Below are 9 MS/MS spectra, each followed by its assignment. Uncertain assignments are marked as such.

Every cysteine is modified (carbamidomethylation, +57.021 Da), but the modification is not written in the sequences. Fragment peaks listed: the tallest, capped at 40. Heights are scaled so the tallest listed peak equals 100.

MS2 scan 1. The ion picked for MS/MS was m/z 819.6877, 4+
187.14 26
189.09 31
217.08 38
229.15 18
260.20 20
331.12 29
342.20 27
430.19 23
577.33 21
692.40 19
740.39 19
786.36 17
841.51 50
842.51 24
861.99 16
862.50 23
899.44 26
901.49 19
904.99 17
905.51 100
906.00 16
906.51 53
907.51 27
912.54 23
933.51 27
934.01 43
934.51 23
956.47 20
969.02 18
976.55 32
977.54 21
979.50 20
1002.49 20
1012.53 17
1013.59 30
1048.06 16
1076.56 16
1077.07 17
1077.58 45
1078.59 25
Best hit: no confident match

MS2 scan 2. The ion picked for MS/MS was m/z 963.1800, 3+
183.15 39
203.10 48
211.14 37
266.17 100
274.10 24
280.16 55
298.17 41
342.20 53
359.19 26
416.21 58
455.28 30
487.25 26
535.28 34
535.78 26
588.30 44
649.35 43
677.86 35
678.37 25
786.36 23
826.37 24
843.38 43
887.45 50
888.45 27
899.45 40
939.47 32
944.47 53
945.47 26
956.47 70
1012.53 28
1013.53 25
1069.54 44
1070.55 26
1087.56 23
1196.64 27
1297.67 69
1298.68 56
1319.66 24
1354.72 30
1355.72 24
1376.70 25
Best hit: unassigned

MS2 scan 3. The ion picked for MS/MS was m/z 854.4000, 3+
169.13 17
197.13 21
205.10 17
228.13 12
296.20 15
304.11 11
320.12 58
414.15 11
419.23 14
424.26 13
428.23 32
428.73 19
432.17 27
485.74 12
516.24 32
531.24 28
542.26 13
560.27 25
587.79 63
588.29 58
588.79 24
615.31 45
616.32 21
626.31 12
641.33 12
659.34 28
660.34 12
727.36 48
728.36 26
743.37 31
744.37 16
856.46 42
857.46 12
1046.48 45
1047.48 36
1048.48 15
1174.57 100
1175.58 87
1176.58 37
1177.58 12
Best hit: no peptide assigned

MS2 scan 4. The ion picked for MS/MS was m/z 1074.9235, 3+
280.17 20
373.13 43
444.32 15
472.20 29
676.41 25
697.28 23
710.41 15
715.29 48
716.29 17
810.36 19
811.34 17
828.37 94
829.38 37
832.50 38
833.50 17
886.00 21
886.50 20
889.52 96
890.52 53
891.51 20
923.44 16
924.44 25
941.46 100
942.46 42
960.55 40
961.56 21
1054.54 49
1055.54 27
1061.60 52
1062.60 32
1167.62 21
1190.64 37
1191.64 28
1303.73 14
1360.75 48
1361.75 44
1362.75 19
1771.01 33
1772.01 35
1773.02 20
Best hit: no peptide assigned

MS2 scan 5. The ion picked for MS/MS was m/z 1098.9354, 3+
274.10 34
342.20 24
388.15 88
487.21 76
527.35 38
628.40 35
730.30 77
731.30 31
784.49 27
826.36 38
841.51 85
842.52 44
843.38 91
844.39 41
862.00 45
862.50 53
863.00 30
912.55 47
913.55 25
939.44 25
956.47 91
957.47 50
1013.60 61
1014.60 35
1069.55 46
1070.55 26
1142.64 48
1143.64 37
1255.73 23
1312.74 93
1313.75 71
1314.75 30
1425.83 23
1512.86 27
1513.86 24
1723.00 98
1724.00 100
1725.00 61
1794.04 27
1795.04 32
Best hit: no reliable match

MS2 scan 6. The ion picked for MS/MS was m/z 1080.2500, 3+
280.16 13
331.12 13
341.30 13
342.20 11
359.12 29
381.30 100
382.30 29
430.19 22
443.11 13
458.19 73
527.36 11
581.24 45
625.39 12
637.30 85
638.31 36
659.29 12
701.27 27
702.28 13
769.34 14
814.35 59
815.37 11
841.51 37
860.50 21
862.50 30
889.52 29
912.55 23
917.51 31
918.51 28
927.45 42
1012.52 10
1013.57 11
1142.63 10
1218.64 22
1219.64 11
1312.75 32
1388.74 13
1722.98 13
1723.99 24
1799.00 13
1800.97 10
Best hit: unassigned

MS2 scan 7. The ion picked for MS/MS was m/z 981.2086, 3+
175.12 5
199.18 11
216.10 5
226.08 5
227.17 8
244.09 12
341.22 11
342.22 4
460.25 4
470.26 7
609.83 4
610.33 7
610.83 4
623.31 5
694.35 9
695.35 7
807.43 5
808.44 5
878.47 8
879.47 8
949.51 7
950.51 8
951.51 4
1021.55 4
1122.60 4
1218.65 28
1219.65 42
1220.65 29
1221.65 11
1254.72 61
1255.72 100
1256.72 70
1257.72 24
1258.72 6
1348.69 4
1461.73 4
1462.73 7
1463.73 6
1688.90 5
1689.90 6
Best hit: no reliable match

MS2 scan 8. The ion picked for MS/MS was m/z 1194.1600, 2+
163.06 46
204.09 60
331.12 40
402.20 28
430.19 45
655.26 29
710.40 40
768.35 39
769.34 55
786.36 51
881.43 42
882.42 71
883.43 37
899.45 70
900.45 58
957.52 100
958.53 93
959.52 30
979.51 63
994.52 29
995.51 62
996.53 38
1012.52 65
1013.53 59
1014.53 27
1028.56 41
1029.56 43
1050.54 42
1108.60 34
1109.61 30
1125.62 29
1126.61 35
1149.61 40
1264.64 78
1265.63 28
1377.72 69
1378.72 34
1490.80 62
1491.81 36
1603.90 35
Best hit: no peptide assigned

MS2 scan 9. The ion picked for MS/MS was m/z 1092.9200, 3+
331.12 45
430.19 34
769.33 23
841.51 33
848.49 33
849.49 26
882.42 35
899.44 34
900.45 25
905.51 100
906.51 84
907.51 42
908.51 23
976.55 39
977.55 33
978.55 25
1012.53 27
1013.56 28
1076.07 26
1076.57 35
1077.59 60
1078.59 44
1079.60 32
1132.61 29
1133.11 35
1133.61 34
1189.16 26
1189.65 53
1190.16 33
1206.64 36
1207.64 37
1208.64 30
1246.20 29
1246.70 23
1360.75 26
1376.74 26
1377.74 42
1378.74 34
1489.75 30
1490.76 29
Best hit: none found

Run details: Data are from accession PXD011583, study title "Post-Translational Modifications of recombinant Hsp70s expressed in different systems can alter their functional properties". The study examines post-translational modifications (phosphorylation, ubiquitination, acetylation) of recombinant Hsp70 proteins produced in different expression systems, and whether these modifications alter their functional properties. Purified proteins were separated by SDS-PAGE and gel sections were analysed by LC-MS/MS with an inclusion list of predicted modified peptides. Conditions of this sample: extract: in-gel trypsin digest. Which instrument? Q Exactive. Fragments were measured at unit resolution, so match them within 0.5 m/z.